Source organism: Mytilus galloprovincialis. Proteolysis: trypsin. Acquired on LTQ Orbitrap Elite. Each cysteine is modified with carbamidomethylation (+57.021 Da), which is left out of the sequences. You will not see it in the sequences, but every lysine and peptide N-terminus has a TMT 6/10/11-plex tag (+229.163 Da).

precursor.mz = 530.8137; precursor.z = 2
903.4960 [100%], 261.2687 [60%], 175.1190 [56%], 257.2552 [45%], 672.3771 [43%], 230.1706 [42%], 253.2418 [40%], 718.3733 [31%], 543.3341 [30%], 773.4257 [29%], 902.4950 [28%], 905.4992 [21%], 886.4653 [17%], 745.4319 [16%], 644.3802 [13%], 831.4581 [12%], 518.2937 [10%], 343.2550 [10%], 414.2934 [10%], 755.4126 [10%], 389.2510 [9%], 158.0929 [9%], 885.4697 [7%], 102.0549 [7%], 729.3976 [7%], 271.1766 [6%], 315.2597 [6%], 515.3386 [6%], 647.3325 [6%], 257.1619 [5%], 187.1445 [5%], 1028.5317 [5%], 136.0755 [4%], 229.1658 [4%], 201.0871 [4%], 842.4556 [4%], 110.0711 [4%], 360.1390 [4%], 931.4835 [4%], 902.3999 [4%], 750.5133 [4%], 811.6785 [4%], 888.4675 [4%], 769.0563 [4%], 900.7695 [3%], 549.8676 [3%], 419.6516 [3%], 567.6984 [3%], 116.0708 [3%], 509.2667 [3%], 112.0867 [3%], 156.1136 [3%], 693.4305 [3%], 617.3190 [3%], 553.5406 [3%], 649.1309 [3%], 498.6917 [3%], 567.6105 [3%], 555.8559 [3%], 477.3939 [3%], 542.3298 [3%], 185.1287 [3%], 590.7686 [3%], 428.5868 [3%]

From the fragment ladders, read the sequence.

Neutral precursor mass: 1059.613 Da, from m/z 530.8137 at charge 2+.

Beginning at water plus a proton (19.018), read the y ions from the C-terminus:
y1 175.1190: +156.1012 = R
y3 389.2510: +214.1320 = tentatively L/I + T, order unknown
y4 518.2937: +129.0427 = E
y5 647.3325: +129.0388 = E
y6 718.3733: +71.0408 = A
Remainder from the last y ion to MH+: 342.25 = L/I with the terminal +229.16

From a start of one proton (1.007), the b ions read from the N-terminal end:
b1 343.2550: +342.2477 = L/I with the terminal +229.16
b2 414.2934: +71.0384 = A
b3 543.3341: +129.0407 = E
b4 672.3771: +129.0430 = E
b5 773.4257: +101.0486 = T
Delta mass, final b ion to full peptide (MH+ minus water): 269.18 = tentatively L/I + R, order unknown

Given the precursor mass, the b ion at 773.4257 and the y ion at 175.1190 break bonds that are 113.08 apart: L/I

The peptide LAEETLR is the match, with a theoretical mass of 1059.613 Da. The steps do not tell L from I, so the letters chosen there are not shown by the ladders.

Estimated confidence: confident
Annotation:
102.0549: Imm-E
112.0867: Imm-R-NH3
158.0929: y1-NH3
175.1190: y1
230.1706: tag ion
271.1766: y2-NH3
315.2597: a1
343.2550: b1
360.1390: internal EET
389.2510: y3
414.2934: b2
515.3386: a3
518.2937: y4
543.3341: b3
644.3802: a4
647.3325: y5
672.3771: b4
718.3733: y6
745.4319: a5
755.4126: b5-H2O
773.4257: b5